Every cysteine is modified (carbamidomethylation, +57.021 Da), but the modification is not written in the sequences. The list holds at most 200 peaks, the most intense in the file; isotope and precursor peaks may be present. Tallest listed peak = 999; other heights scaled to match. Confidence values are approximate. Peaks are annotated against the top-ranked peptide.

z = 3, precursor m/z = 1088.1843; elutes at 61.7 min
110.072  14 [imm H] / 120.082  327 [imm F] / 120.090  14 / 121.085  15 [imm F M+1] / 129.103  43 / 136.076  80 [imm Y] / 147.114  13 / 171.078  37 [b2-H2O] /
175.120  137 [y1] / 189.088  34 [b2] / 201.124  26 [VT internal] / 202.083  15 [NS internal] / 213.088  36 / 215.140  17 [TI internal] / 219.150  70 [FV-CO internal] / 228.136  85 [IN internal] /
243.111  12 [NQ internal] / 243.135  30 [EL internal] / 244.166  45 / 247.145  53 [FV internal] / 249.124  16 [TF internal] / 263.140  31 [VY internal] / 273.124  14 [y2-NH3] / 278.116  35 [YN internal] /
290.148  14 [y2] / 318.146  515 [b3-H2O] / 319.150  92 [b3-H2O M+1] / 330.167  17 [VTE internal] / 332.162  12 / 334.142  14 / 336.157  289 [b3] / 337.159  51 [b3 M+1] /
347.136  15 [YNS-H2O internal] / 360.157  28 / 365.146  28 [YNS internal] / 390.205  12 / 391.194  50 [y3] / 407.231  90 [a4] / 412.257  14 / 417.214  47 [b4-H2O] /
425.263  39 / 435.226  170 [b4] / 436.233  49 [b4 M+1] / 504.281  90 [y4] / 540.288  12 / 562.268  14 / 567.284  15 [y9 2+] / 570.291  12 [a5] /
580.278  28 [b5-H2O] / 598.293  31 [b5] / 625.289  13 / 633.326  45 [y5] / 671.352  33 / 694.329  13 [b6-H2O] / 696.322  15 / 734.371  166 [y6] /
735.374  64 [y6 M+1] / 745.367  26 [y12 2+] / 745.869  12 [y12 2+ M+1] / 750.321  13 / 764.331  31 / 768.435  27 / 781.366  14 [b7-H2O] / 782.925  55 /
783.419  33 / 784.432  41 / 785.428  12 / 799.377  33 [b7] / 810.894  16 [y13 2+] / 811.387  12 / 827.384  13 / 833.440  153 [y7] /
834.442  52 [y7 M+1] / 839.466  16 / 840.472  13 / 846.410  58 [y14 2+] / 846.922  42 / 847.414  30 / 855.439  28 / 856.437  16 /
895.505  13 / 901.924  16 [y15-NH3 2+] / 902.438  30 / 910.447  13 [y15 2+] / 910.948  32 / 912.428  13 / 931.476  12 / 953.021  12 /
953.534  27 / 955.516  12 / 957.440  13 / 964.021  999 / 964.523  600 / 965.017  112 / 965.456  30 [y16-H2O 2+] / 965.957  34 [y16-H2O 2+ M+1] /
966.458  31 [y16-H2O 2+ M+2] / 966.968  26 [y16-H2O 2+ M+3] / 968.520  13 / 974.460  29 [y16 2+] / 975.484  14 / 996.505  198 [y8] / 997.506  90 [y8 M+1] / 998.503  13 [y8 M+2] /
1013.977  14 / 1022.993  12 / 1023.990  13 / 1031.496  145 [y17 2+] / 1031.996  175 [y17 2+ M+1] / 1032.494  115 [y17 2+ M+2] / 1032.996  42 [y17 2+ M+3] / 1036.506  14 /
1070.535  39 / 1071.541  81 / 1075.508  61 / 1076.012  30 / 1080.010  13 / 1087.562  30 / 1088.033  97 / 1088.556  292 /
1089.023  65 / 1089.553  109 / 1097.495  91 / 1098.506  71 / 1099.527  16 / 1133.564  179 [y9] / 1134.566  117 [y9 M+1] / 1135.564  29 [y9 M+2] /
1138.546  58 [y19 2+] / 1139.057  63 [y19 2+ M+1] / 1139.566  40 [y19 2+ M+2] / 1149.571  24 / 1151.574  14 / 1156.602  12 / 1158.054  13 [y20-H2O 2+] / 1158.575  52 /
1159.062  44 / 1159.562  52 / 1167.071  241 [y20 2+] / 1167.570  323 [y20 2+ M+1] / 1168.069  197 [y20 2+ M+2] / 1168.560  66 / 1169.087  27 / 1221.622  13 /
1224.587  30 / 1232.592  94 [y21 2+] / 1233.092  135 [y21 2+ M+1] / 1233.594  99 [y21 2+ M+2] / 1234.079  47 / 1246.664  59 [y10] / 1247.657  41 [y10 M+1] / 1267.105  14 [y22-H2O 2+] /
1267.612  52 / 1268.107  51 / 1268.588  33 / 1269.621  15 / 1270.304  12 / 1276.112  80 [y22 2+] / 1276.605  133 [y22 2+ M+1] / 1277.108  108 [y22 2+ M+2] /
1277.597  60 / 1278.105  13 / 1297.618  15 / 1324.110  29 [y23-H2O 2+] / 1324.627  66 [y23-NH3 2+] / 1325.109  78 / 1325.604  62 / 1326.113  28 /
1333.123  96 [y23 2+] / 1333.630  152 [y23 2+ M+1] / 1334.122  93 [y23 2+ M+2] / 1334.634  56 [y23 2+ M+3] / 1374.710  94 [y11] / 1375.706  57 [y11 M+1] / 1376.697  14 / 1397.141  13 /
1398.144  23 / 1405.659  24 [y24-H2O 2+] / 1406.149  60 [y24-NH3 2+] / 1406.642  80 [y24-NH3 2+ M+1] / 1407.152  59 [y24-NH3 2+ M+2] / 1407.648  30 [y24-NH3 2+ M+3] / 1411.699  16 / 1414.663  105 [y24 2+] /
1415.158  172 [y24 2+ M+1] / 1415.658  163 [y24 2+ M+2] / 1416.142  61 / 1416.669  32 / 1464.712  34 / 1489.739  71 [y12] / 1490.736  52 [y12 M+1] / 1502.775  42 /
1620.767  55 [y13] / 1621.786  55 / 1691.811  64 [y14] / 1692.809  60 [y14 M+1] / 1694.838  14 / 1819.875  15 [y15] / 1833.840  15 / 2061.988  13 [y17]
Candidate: STFVYNSMGTINQQAMDQLHYVTELTDR
Chance of being right: 99%
Modifications: none
Chemical formula: C140H216N38O48S2
Backbone bonds with an ion: 25 of 27
Protein match: Guanylate-binding protein 2 (GBP2, P32456)
Protein positions: 124-151

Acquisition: Sample organism: Homo sapiens. Peptides were fragmented with HCD.